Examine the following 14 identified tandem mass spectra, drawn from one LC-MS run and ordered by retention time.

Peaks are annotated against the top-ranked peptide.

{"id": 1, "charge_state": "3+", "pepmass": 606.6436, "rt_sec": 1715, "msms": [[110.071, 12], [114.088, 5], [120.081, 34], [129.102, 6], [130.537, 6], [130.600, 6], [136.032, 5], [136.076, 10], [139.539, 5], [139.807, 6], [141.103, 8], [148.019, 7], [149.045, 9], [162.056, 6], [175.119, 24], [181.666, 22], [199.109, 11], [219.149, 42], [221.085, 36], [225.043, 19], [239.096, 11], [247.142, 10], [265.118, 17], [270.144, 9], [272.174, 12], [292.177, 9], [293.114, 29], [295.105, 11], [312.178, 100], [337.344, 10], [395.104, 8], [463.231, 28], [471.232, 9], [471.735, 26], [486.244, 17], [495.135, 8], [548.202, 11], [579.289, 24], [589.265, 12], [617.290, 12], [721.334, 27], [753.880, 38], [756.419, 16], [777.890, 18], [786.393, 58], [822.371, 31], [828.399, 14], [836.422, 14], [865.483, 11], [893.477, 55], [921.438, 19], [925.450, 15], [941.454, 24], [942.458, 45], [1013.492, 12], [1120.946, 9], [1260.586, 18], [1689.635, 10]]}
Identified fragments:
| m/z | ion |
|---|---|
| 175.119 | y1+ |
| 312.178 | y2+ |
| 828.399 | y7+ |
| 925.450 | y8+ |
| 463.231 | y8++ |
| 786.393 | y14++ |
| 247.142 | b2+ |
| 756.419 | b7+ |
| 893.477 | b8+ |
| 753.880 | b14++ |
| 777.890 | y14-NH3++ |
| 219.149 | a2+ |
| 865.483 | a8+ |
| 110.071 | Imm-H |
| 120.081 | Imm-F |
Proposed peptides:
1. FVAGRPQHPSQSVDHR [highly likely, 90%]

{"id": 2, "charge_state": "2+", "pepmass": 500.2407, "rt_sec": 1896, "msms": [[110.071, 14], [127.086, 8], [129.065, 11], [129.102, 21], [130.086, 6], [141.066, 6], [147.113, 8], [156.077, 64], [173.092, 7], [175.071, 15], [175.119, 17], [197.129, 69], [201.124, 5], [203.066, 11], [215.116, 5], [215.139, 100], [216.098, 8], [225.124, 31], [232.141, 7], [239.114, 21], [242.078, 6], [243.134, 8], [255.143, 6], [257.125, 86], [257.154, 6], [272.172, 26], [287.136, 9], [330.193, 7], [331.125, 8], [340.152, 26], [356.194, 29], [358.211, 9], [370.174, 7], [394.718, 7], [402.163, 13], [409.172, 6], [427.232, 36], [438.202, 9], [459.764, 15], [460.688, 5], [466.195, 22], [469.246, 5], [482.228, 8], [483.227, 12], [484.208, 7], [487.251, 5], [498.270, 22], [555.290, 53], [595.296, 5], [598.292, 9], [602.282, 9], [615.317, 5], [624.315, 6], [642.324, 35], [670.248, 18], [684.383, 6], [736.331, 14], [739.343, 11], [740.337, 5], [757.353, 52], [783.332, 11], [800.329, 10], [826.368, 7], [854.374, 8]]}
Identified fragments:
| m/z | ion |
|---|---|
| 156.077 | y1+ |
| 257.125 | y2+ |
| 356.194 | y3+ |
| 427.232 | y4+ |
| 498.270 | y5+ |
| 555.290 | y6+ |
| 642.324 | y7+ |
| 757.353 | y8+ |
| 243.134 | b2+ |
| 239.114 | y2-H2O+ |
| 624.315 | y7-H2O+ |
| 739.343 | y8-H2O+ |
| 370.174 | y8-H2O++ |
| 225.124 | b2-H2O+ |
| 340.152 | b3-H2O+ |
| 484.208 | b5-H2O+ |
| 215.139 | a2+ |
| 129.065 | internal-GA |
| 175.071 | internal-DS-CO |
| 201.124 | internal-VT |
| 203.066 | internal-DS |
| 216.098 | internal-SGA |
| 287.136 | internal-SGAA |
| 331.125 | internal-DSGA |
| 110.071 | Imm-H |
Proposed peptides:
1. ELDSGAAVTH [almost certain, 99%]

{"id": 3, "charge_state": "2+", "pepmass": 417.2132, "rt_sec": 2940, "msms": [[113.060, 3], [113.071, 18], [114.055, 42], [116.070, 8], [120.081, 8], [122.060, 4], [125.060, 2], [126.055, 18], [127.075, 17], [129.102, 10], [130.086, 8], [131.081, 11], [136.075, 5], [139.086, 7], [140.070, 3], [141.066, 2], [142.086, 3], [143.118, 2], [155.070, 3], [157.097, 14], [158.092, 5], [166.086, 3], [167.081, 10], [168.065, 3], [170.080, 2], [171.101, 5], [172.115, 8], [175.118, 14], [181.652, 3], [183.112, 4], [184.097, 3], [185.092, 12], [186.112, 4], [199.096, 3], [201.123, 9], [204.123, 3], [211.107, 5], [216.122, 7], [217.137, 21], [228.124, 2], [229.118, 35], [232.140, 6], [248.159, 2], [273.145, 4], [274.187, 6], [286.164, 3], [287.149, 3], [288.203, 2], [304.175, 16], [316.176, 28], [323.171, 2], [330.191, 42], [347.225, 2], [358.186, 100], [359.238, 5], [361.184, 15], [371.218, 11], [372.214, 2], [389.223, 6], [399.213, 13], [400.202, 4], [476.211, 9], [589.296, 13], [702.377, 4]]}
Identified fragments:
| m/z | ion |
|---|---|
| 175.118 | y1+ |
| 232.140 | y2+ |
| 361.184 | y3+ |
| 476.211 | y4+ |
| 589.296 | y5+ |
| 702.377 | y6+ |
| 158.092 | y1-NH3+ |
| 217.137 | a2+ |
Proposed peptides:
1. MLLDEGR [highly likely, 90%]

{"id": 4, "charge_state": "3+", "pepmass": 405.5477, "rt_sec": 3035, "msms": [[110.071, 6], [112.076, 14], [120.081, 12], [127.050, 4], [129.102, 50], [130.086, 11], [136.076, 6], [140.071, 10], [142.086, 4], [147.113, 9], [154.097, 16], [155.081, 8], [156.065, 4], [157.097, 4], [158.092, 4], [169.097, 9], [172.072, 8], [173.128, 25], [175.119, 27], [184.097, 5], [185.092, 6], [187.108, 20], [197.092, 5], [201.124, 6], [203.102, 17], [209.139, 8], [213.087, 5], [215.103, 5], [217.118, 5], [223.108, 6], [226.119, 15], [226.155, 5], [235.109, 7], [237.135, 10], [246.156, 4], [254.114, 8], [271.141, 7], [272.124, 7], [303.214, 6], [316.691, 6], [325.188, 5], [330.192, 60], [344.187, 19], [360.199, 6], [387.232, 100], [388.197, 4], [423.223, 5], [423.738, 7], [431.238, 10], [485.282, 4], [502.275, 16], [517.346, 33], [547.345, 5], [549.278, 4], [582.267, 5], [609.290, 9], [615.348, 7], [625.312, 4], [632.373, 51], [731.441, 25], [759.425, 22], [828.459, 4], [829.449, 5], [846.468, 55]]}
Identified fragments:
| m/z | ion |
|---|---|
| 175.119 | y1+ |
| 246.156 | y2+ |
| 360.199 | y3+ |
| 431.238 | y4+ |
| 502.275 | y5+ |
| 237.135 | b2+ |
| 158.092 | y1-NH3+ |
| 582.267 | b5-H2O+ |
| 209.139 | a2+ |
| 110.071 | Imm-H |
| 120.081 | Imm-F |
Proposed peptides:
1. HVFESLAANAR [highly likely, 90%]

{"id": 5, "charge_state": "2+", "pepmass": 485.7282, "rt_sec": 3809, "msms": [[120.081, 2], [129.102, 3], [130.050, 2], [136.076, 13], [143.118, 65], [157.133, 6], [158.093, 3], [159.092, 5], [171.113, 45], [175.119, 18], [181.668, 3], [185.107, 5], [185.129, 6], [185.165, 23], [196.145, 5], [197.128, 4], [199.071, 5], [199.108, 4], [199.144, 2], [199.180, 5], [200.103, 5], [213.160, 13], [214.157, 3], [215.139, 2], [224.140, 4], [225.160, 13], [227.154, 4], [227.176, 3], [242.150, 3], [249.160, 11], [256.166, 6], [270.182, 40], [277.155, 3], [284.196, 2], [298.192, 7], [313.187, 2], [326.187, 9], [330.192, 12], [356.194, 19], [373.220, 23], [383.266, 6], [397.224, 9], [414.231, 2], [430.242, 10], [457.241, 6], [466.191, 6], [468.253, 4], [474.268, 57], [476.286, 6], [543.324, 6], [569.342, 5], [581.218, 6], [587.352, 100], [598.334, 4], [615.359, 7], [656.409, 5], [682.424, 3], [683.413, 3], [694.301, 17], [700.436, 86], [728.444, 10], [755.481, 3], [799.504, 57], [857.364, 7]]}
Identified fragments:
| m/z | ion |
|---|---|
| 175.119 | y1+ |
| 466.191 | y3+ |
| 581.218 | y4+ |
| 694.301 | y5+ |
| 857.364 | y6+ |
| 277.155 | b2+ |
| 158.093 | y1-NH3+ |
| 249.160 | a2+ |
| 136.076 | Imm-Y |
Proposed peptides:
1. LYLDC(+57.02)MR [highly likely, 90%]
Apparently also in the isolation window: AVVLITPTR (2+, m/z 485.31): b2+ 171.113, b3+ 270.182, y3+ 373.220, b4+ 383.266, y4+ 474.268, y5+ 587.352, y6+ 700.436, y7+ 799.504

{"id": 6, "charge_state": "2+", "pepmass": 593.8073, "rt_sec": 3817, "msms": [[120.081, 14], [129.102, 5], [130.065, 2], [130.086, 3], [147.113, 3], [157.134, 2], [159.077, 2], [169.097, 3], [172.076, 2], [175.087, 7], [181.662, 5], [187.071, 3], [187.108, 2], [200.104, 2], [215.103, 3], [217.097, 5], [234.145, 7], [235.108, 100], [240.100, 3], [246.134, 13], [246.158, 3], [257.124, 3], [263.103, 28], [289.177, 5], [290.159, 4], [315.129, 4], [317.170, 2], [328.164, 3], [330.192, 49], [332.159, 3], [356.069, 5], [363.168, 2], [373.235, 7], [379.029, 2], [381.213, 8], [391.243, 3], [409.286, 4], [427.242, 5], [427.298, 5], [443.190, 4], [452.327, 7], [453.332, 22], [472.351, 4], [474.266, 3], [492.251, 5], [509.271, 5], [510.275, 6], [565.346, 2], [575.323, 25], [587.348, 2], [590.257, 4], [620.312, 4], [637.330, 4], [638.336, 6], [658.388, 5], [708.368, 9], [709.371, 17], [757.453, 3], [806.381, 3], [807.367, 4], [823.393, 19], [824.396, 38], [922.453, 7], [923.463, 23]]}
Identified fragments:
| m/z | ion |
|---|---|
| 246.158 | y2+ |
| 474.266 | y4+ |
| 587.348 | y5+ |
| 658.388 | y6+ |
| 757.453 | y7+ |
| 315.129 | b4+ |
Proposed peptides:
1. GADADVAIIDAR [highly likely, 90%]
Apparently also in the isolation window: DFVDAQQFSK (2+, m/z 592.78): y1+ 147.113, y2+ 234.145, b2+ 263.103, y3+ 381.213, y4+ 509.271, y5+ 637.330, y6+ 708.368, y7+ 823.393

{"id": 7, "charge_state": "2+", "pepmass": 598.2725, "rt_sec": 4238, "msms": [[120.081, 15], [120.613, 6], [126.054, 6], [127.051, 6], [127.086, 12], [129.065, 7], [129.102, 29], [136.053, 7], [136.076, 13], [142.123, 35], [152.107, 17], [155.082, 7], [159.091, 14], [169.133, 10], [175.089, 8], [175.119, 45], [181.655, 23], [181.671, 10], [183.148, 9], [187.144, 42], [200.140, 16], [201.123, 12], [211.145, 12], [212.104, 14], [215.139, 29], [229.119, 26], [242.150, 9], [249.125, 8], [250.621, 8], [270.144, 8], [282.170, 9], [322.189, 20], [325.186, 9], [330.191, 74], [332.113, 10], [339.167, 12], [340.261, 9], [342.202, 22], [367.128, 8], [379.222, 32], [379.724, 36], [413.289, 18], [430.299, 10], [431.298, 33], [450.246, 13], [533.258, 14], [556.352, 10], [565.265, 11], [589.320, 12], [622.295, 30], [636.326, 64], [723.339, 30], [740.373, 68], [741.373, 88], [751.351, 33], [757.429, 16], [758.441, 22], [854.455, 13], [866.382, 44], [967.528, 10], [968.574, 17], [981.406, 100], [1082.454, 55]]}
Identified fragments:
| m/z | ion |
|---|---|
| 175.119 | y1+ |
| 322.189 | y2+ |
| 450.246 | y3+ |
| 636.326 | y4+ |
| 751.351 | y5+ |
| 866.382 | y6+ |
| 981.406 | y7+ |
| 1082.454 | y8+ |
| 215.139 | b2+ |
| 187.144 | a2+ |
| 120.081 | Imm-F |
| 159.091 | Imm-W |
Proposed peptides:
1. LTDDDWQFR [almost certain, 99%]

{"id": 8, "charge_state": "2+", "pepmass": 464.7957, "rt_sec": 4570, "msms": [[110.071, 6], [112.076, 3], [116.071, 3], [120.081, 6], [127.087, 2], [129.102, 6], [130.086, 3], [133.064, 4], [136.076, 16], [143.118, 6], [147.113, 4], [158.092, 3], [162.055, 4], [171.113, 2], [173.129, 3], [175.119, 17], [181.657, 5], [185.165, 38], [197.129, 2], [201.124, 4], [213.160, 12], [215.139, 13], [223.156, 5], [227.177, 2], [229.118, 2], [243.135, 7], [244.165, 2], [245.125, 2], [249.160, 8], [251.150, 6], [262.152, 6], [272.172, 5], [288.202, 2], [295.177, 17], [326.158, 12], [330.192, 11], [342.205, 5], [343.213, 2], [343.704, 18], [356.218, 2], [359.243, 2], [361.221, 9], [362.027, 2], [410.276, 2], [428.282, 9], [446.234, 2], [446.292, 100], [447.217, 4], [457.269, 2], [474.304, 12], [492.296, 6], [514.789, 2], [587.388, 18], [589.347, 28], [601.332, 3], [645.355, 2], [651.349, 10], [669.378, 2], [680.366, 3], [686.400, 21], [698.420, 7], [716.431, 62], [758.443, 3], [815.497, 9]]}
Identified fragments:
| m/z | ion |
|---|---|
| 175.119 | y1+ |
| 262.152 | y2+ |
| 361.221 | y3+ |
| 474.304 | y4+ |
| 587.388 | y5+ |
| 716.431 | y6+ |
| 815.497 | y7+ |
| 213.160 | b2+ |
| 342.205 | b3+ |
| 158.092 | y1-NH3+ |
| 245.125 | y2-NH3+ |
| 343.213 | y3-H2O+ |
| 698.420 | y6-H2O+ |
| 185.165 | a2+ |
| 356.218 | internal-ELL |
Proposed peptides:
1. LVELLVSR [almost certain, 99%]

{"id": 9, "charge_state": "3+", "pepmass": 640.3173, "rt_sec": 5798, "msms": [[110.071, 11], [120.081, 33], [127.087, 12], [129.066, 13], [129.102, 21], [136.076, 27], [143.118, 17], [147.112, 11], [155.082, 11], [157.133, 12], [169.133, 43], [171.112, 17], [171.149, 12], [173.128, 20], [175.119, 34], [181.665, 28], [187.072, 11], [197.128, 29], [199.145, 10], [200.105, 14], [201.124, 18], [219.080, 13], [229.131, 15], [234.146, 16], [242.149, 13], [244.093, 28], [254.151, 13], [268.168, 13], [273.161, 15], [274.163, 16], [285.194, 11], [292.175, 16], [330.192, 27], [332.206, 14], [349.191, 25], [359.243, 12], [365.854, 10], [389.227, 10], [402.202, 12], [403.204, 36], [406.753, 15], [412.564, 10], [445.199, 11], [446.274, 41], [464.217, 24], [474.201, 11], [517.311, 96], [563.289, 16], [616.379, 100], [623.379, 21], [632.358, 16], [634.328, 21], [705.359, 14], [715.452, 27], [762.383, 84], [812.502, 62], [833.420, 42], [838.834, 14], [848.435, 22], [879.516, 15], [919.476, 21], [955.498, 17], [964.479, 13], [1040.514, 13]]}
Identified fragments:
| m/z | ion |
|---|---|
| 147.112 | y1+ |
| 349.191 | y3+ |
| 464.217 | y4+ |
| 563.289 | y5+ |
| 634.328 | y6+ |
| 705.359 | y7+ |
| 762.383 | y8+ |
| 833.420 | y9+ |
| 129.066 | b2+ |
| 242.149 | b3+ |
| 955.498 | b11+ |
| 129.102 | y1-H2O+ |
| 201.124 | y2-NH3+ |
| 200.105 | internal-AGA |
Proposed peptides:
1. AGLAAADTGLNMAGAAVDMAK [almost certain, 99%]

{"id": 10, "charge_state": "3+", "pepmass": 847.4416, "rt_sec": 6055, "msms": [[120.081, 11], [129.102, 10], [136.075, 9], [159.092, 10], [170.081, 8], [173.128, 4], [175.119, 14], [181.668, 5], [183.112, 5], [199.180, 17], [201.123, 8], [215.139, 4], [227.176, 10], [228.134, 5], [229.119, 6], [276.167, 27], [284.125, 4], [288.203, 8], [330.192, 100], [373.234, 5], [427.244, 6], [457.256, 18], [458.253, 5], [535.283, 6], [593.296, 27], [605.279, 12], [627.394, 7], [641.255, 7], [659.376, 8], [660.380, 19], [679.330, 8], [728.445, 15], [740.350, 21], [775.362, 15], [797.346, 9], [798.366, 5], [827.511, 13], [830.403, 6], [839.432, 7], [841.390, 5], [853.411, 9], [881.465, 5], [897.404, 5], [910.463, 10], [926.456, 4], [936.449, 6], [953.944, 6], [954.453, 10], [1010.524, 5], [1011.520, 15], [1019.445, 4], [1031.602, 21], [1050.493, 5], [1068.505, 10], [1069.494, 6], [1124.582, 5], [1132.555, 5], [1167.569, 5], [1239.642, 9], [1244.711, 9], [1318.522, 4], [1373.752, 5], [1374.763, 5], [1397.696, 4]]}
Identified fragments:
| m/z | ion |
|---|---|
| 627.394 | y5+ |
| 728.445 | y6+ |
| 827.511 | y7+ |
| 1031.602 | y9+ |
| 1244.711 | y12+ |
| 1373.752 | y13+ |
| 641.255 | b6+ |
| 853.411 | b8+ |
| 954.453 | b9+ |
| 1068.505 | b10+ |
| 1167.569 | b11+ |
| 129.102 | y1-H2O+ |
| 936.449 | b9-H2O+ |
| 1050.493 | b10-H2O+ |
| 775.362 | b16-NH3++ |
| 926.456 | a9+ |
| 120.081 | Imm-F |
| 1374.763 | y13+ 13C |
Proposed peptides:
1. TGESHEVLTNVEGGVGFVTLNRPK [highly likely, 90%]
Apparently also in the isolation window: LLASGELTAVFPEGYK (2+, m/z 847.96): b2+ 227.176, y5+ 593.296, y7+ 839.432, y8+ 910.463, y9+ 1011.520, y13+ 1397.696

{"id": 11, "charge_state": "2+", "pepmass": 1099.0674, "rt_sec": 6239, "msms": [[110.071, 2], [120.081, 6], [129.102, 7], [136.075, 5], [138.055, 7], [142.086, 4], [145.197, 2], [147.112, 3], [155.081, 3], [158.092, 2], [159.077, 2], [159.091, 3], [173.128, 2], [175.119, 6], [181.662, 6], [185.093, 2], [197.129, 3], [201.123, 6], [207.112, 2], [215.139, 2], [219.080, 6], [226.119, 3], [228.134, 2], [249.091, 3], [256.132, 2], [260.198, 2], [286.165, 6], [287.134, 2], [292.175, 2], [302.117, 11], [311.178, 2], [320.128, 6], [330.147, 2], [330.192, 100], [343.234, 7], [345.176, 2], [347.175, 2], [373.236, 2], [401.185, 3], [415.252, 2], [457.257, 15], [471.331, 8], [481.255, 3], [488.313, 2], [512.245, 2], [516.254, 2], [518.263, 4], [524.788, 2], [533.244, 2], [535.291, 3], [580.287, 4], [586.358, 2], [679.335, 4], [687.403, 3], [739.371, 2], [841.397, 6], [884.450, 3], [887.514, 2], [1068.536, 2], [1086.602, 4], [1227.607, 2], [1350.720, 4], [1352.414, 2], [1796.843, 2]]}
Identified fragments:
| m/z | ion |
|---|---|
| 147.112 | y1+ |
| 343.234 | y3+ |
| 471.331 | y4+ |
| 586.358 | y5+ |
| 687.403 | y6+ |
| 887.514 | y8+ |
| 1086.602 | y10+ |
| 1350.720 | y12+ |
| 219.080 | b2+ |
| 320.128 | b3+ |
| 129.102 | y1-H2O+ |
| 535.291 | y10-NH3++ |
| 155.081 | b2-CH4SO+ |
| 302.117 | b3-H2O+ |
| 401.185 | b4-H2O+ |
| 884.450 | b8-CH4SO+ |
| 287.134 | internal-AQS |
| 345.176 | internal-TDK |
| 136.075 | Imm-Y |
| 159.091 | Imm-W |
Proposed peptides:
1. AM(+15.99)TVEWITYAQSLTDKPVK [almost certain, 99%]

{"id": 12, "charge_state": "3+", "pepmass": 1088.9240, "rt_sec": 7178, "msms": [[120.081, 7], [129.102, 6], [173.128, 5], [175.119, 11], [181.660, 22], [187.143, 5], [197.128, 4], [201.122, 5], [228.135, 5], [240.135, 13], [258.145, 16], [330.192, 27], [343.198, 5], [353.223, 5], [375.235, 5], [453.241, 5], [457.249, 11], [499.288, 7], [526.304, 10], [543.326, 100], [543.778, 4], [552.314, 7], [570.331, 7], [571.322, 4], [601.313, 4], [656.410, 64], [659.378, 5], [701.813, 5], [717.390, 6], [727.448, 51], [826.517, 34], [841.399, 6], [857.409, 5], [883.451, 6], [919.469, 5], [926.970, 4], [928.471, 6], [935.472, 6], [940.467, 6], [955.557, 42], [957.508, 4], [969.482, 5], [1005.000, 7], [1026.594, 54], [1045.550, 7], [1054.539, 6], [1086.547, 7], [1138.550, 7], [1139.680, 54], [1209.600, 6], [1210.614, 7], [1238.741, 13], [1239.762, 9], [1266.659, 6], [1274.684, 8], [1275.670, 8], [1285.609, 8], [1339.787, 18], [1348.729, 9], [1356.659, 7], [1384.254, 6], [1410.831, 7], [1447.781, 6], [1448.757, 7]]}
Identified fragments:
| m/z | ion |
|---|---|
| 175.119 | y1+ |
| 375.235 | y3+ |
| 543.326 | y5+ |
| 656.410 | y6+ |
| 727.448 | y7+ |
| 826.517 | y8+ |
| 955.557 | y9+ |
| 1026.594 | y10+ |
| 1139.680 | y11+ |
| 1238.741 | y12+ |
| 1339.787 | y13+ |
| 1410.831 | y14+ |
| 1274.684 | y27++ |
| 1447.781 | y31++ |
| 258.145 | b3+ |
| 499.288 | b6+ |
| 570.331 | b7+ |
| 717.390 | b8+ |
| 526.304 | y5-NH3+ |
| 240.135 | b3-H2O+ |
| 353.223 | b4-H2O+ |
| 552.314 | b7-H2O+ |
| 883.451 | b20-H2O++ |
| 1005.000 | b23-H2O++ |
| 1054.539 | b24-H2O++ |
| 129.102 | a2+ |
| 173.128 | internal-VT-CO |
| 201.122 | internal-VT |
| 228.135 | internal-GGL |
| 343.198 | internal-TLGA |
| 120.081 | Imm-F |
Proposed peptides:
1. GVTLGAAFGGLTTAHTAEAGAATVLAEVALPASIR [almost certain, 99%]

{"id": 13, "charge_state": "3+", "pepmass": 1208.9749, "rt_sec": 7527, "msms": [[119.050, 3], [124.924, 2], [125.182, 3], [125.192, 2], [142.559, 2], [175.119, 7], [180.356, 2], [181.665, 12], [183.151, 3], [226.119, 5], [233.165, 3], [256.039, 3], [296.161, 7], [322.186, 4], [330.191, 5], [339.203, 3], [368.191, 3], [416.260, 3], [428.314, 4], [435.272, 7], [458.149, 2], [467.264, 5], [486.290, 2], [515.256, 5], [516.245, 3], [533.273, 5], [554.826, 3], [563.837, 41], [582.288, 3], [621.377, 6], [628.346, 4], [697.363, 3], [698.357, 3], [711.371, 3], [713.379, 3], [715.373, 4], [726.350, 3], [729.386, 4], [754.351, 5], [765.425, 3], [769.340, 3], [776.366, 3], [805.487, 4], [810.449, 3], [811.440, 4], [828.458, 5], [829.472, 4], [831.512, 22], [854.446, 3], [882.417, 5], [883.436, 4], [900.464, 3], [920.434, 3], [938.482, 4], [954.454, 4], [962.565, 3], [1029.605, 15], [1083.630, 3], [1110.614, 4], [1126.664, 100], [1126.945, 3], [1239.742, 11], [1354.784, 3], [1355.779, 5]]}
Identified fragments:
| m/z | ion |
|---|---|
| 175.119 | y1+ |
| 322.186 | y2+ |
| 435.272 | y3+ |
| 621.377 | y5+ |
| 831.512 | y7+ |
| 416.260 | y7++ |
| 1029.605 | y9+ |
| 1126.664 | y10+ |
| 563.837 | y10++ |
| 1239.742 | y11+ |
| 1354.784 | y12+ |
| 533.273 | b5+ |
| 554.826 | y10-H2O++ |
| 515.256 | b5-H2O+ |
| 516.245 | b5-NH3+ |
| 628.346 | b6-H2O+ |
| 729.386 | b7-H2O+ |
| 828.458 | b8-H2O+ |
| 233.165 | a2+ |
| 226.119 | internal-PQ |
| 296.161 | internal-PPT |
| 339.203 | internal-PQI |
| 467.264 | internal-PQIQ |
Proposed peptides:
1. IFNGTITVWNDPQIQALNSGTDLPPTPISVIFR [highly likely, 90%]

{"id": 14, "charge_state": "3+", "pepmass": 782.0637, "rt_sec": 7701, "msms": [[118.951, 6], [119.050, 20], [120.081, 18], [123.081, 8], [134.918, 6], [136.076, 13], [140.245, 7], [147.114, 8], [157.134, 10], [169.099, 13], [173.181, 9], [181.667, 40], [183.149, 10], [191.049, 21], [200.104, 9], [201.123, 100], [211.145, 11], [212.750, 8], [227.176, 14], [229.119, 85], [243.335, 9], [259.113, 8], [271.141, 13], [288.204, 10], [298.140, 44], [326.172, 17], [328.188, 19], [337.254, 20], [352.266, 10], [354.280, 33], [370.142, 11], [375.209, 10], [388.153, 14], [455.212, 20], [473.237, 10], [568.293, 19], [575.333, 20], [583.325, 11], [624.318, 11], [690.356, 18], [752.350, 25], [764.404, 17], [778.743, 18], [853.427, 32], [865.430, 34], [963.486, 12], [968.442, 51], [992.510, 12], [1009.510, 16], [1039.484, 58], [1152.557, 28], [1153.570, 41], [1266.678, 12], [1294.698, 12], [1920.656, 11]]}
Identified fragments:
| m/z | ion |
|---|---|
| 288.204 | y2+ |
| 575.333 | y4+ |
| 690.356 | y5+ |
| 853.427 | y6+ |
| 968.442 | y7+ |
| 1039.484 | y8+ |
| 1152.557 | y9+ |
| 229.119 | b2+ |
| 328.188 | b3+ |
| 624.318 | y10-H2O++ |
| 201.123 | a2+ |
| 298.140 | internal-PAE |
| 326.172 | internal-PLD |
| 455.212 | internal-EPLD |
| 136.076 | Imm-Y |
Proposed peptides:
1. DLVPAEPLDEILADYDTWLR [highly likely, 90%]

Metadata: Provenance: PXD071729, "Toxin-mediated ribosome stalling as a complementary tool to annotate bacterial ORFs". Sampled organism(s): Mycobacterium tuberculosis H37Rv. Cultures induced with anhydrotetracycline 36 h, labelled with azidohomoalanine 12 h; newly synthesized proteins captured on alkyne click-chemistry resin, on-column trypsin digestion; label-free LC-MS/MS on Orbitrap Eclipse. The protease here was trypsin. For these measurements the instrument was Orbitrap Eclipse.